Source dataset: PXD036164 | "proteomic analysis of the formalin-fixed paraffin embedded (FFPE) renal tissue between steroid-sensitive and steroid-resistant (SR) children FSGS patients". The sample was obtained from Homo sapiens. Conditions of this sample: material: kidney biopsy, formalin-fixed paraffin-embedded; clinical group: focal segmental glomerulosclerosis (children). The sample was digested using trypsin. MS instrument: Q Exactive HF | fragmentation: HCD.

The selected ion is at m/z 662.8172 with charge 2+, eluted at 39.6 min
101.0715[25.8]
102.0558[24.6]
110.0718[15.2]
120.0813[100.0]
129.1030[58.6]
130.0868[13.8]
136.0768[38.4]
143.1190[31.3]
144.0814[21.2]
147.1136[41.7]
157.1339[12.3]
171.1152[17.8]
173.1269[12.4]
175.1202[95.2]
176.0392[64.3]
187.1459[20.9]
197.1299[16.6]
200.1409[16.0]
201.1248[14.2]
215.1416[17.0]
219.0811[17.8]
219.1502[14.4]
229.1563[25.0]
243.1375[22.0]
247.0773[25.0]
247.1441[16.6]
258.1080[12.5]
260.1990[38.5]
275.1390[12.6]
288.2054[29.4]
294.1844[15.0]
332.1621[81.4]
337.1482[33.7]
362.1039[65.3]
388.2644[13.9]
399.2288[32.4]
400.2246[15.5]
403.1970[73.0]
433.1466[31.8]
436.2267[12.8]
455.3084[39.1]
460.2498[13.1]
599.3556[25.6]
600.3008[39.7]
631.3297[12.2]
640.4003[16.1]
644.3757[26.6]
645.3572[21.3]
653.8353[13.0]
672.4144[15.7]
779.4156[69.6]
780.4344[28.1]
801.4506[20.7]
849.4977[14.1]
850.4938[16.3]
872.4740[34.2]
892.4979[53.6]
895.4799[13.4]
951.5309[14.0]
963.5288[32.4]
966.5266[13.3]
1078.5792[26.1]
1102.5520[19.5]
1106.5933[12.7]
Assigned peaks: 136.0768 Y immonium | 175.1202 y1 | 176.0392 b1 | 219.0811 a2 | 247.0773 b2 | 288.2054 y2 | 362.1039 b3 | 433.1466 b4 | 779.4156 y6 | 892.4979 y7 | 963.5288 y8
Peptide candidates: {"[Formyl]-M[Oxidation]ADALDNYVIR": "highly likely, 90%"}
Mods: formylation on the N-terminus and oxidation on M1 | Chemical formula: C56H89N15O20S | Theoretical neutral mass: 1323.6129 Da | Intensity explained: 28% | Bond coverage: 7 of 10 | Organism: Homo sapiens | Residues whose order the peaks leave open: D6-V9